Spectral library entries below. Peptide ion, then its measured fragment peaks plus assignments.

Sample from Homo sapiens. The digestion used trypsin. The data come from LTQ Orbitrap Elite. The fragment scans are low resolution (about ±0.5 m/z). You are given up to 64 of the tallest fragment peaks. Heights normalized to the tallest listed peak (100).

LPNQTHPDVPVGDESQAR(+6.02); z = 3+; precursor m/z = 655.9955
212.96 3
312.29 3
313.15 2
340.17 3
342.29 2
346.21 2 b6²⁺
369.21 3
395.68 9
396.40 6
402.30 2
445.38 12
452.67 45 b8²⁺
467.26 13 y4
482.80 100 y9²⁺
483.43 14
487.97 29
501.80 53 b9²⁺
524.24 10
532.48 16 y10²⁺
550.44 21 b10²⁺
585.93 15 y16³⁺
596.25 14 y5
599.83 17 b11²⁺
618.50 97 y17³⁺
620.04 15
637.35 12
638.28 49 y12²⁺
639.13 19
686.17 11 b13²⁺
691.36 24 b6
692.32 8 b6 M+1
711.37 12 y6
750.76 11 b14²⁺
757.50 5 y14²⁺
759.37 5
760.42 6 a7
768.39 64 y7
769.32 21 y7 M+1
770.38 4
812.72 6
820.44 7
821.58 5
822.69 4
867.51 24 y8
868.56 8 y8 M+1
869.92 9
876.89 11
878.40 20 y16²⁺
879.09 17
926.96 13 y17²⁺
927.61 16
934.16 9
964.47 64 y9
965.57 23 y9 M+1
984.62 4
985.51 4 b9-NH3
1002.51 47 b9
1003.51 21 b9 M+1
1004.66 5
1033.48 3
1063.41 7 y10
1064.46 4 y10 M+1
1146.37 2
1275.65 3 y12
Confidence: 0.99

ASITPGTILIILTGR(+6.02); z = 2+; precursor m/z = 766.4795
238.22 2 y2
254.17 4 b3-H2O
284.16 2
339.18 4 y3
345.31 2 a4
355.15 5
373.17 22 b4
386.31 2
452.33 10 y4 or b5-H2O
549.31 2
565.43 12 y5
571.38 7
580.41 27 y11²⁺
581.35 4
605.76 3
621.99 4
628.29 2 b7
630.97 28 y12²⁺
631.59 5
678.71 16 y13-H2O²⁺ or y6
687.57 4 y13²⁺
723.45 4 b8-H2O
735.46 4
741.40 4 b8
748.47 11
749.36 5
754.79 7
757.57 8 p-H2O²⁺
791.61 13 y7
792.61 4 y7 M+1
809.41 2
836.49 3 b9-H2O
847.45 2
854.56 3 b9
874.89 2
875.81 3
882.54 2
904.69 6 y8
905.76 3 y8 M+1
949.64 4 b10-H2O
950.63 2
956.91 5
967.79 3
975.46 4
976.58 2
994.19 2
1005.89 2
1018.60 2
1027.39 2
1062.75 12 y10
1063.93 3 y10 M+1
1080.69 4 b11
1141.81 6 y11-H2O
1142.98 3 y11-H2O M+1
1157.80 2
1158.74 3
1159.82 100 y11
1160.82 25 y11 M+1
1175.71 3 b12-H2O
1193.77 3 b12
1260.97 11 y12
1262.09 4 y12 M+1
1294.95 2 b13
1295.86 2 b13 M+1
Confidence: 0.99

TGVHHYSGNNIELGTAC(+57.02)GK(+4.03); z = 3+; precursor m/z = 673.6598
233.28 1
326.05 1
344.12 3
345.10 1
355.41 1
368.20 2 y3
395.05 1
420.41 2
439.20 4 y4
440.33 1 y4 M+1
477.03 3
526.01 5
531.48 3
532.14 9 b5
534.55 57 b10²⁺
540.25 8 y5
577.20 26
582.38 12
587.33 15
591.00 78 y11²⁺ or b11²⁺
592.07 9
597.30 32 y6
630.14 19
646.81 13
647.51 5
655.71 90 b12²⁺
662.33 17
664.79 8
707.69 9
710.38 23 y7
712.12 53 b13²⁺
726.85 14
740.63 10 b14²⁺
776.98 7
782.96 100
784.17 38
791.26 6
821.37 8
836.38 4
837.43 4
838.40 4
839.42 41 y8 or b8
840.46 14
841.60 4
844.63 4
906.49 2 b17²⁺
907.91 2
934.79 1
952.56 4 y9
953.48 3
954.50 2
1062.66 1
1066.77 1
1067.47 2 b10
1068.50 2 b10 M+1
1180.48 2
Confidence: 0.99

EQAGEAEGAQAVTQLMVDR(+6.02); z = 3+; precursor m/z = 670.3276
240.09 5 b2-H2O
241.08 3
258.07 5 b2
296.11 14 y2
311.03 6
312.22 3
329.10 4 b3
368.10 3 b4-H2O
394.19 4
395.22 40 y3
396.28 5 y3 M+1
422.16 7 b9²⁺
426.29 4
434.61 8
458.26 5
497.14 13 b5-H2O
512.69 7 b11-H2O²⁺
515.13 13 b5
521.79 24 b11²⁺
526.30 39 y4
527.26 14 y4 M+1
528.23 8
571.61 20 b12²⁺
591.50 15
613.01 27 b13-H2O²⁺
622.06 21 b13²⁺
639.30 33 y5
642.45 25
652.11 45
657.54 25
658.62 33
661.59 56
712.60 11 y13²⁺
742.58 100 b15²⁺
748.13 37 y14²⁺
765.32 16
767.41 18 y6
773.85 20
798.85 26 b16-H2O²⁺
808.22 60 b16²⁺
816.73 49
821.89 59
831.57 39
855.41 86
857.74 33 b17²⁺
860.61 35
868.47 41 y7
869.48 29 y7 M+1
915.21 8 b18²⁺
921.51 7
967.59 15 y8
968.63 5 y8 M+1
971.42 8 b10
974.79 5
1024.52 4 b11-H2O
1032.58 4
1035.16 8
1038.64 6 y9
1042.40 10 b11
1043.68 4
1123.50 5 b12-H2O
1124.59 3 b12-H2O M+1
1141.60 11 b12
1142.50 5 b12 M+1
Confidence: 0.99

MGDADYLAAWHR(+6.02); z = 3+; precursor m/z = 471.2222
181.10 1
288.11 1
294.21 5
304.10 1
318.23 2
323.80 2 y5²⁺
380.24 1
404.15 1
407.31 5
443.29 2
453.32 4
454.32 2
455.38 18
459.38 2
461.93 7 y7²⁺
462.73 3
504.32 4 y3
517.27 3
519.36 2 y8²⁺
520.31 1
548.63 2
554.77 7 y9²⁺
555.40 1
575.36 4 y4
606.29 5
612.45 18 y10²⁺
630.34 4
638.66 3
639.54 7
640.43 6
641.05 100 y11²⁺
646.29 5 y5
766.40 1 b7
Confidence: 0.99

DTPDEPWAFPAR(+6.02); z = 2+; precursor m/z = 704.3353
342.04 5
345.11 4
348.22 1
349.19 9 y3
385.12 1
399.16 1
426.20 1
462.17 1
493.75 3
495.21 2
496.23 11 y4
497.17 2 y4 M+1
524.31 8
525.33 7
540.16 5 b5-H2O
558.37 8 b5
587.29 3
595.38 5
596.28 100 y10²⁺
597.02 9
682.43 7
685.37 7
686.30 9
687.34 7
689.43 8
692.17 8
694.58 17
695.28 16 p-H2O²⁺
764.89 3
769.59 2
797.44 4
803.24 3
808.61 4
837.06 5
850.45 26 y7
851.40 5 y7 M+1
864.26 7
893.60 5
894.42 6 b8-H2O
904.60 5
912.36 8 b8
941.55 3
949.93 3
957.51 2
979.59 3 y8
1011.00 2
1012.77 1
1013.57 1
1041.59 2
1059.37 10 b9
1062.77 4
1063.77 3
1094.78 1
1098.59 1
1120.51 1
1121.48 1
1155.58 2
1156.68 1
1191.56 5 y10
1192.54 2 y10 M+1
1220.92 1
Confidence: 0.99